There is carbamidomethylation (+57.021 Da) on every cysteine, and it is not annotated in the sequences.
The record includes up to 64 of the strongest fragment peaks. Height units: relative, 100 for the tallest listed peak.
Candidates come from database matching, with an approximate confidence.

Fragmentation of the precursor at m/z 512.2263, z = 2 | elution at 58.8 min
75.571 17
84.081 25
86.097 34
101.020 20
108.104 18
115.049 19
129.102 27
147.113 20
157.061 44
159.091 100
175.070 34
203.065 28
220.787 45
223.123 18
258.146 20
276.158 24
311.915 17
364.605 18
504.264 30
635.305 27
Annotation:
  147.113 y1+
  276.158 y2+
  504.264 y4+
  635.305 y5+
  203.065 b2+
  129.102 y1-H2O+
  258.146 y2-H2O+
  175.070 a2+
  84.081 imm(K-NH3)
  86.097 imm(L/I)
  159.091 imm(W)
Proposed sequence: SDWMDIEK
Probability: 0.99
PTMs: none
Molecular formula: C44H66N10O16S
Theoretical neutral mass: 1022.4379 Da
Error: +0.1 ppm
Explained intensity: 63%
Cleavages seen: 5 of 7
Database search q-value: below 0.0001
Protein match: Peptide chain release factor 3 (prfC, Q04M39)
Residues: 54-61
Precursor neutral mass: 1022.438 Da
Order taken from the database: S1-D2, D5-I6

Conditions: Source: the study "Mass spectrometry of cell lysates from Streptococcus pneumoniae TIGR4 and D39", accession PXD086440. The study's record names Streptococcus pneumoniae TIGR4 and Streptococcus pneumoniae D39. Recorded for this sample: strain: D39; genotype: wild type; material: cell lysate; extract: size-exclusion fractions 4-5, >10 kDa, SDS-PAGE band. Proteins were proteolysed with trypsin. Acquired on Q Exactive HF.